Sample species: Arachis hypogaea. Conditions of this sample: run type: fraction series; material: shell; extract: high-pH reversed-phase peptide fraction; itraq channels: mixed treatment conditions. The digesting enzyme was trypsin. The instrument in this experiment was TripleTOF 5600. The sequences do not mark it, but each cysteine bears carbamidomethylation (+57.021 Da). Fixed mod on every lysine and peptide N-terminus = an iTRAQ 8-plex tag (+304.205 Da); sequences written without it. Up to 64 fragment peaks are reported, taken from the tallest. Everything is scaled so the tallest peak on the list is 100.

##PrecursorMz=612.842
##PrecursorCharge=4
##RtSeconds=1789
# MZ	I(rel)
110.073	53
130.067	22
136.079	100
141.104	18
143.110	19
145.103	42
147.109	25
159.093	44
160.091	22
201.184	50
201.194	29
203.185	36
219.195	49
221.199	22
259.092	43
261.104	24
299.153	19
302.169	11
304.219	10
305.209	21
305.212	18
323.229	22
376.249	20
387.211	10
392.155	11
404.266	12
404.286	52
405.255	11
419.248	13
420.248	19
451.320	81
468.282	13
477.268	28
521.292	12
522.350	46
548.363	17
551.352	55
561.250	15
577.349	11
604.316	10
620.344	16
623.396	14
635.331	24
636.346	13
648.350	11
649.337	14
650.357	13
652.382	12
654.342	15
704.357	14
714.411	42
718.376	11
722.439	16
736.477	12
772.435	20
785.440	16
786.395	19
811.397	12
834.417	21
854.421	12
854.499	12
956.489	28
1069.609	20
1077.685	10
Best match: GGTEHLGLPVFNTVAEAK
Reliability: highly likely
Chemical formula: C96[13C]14H178N28[15N]2O32
Intensity explained: 20%
Cleavages seen: 8 of 17
Observed mass: 2447.339 Da
Residues the ladder does not order: G1-G2, T3-E4, L6-G7, P9-V14, A15-E16
Fragment assignments: 110.07 is imm. H; 305.21 is whole tag; 419.25 is b(2); 451.32 is y(1); 522.35 is y(2); 649.34 is b(4); 722.44 is y(4); 786.40 is b(5); 956.49 is b(7); 1069.61 is b(8)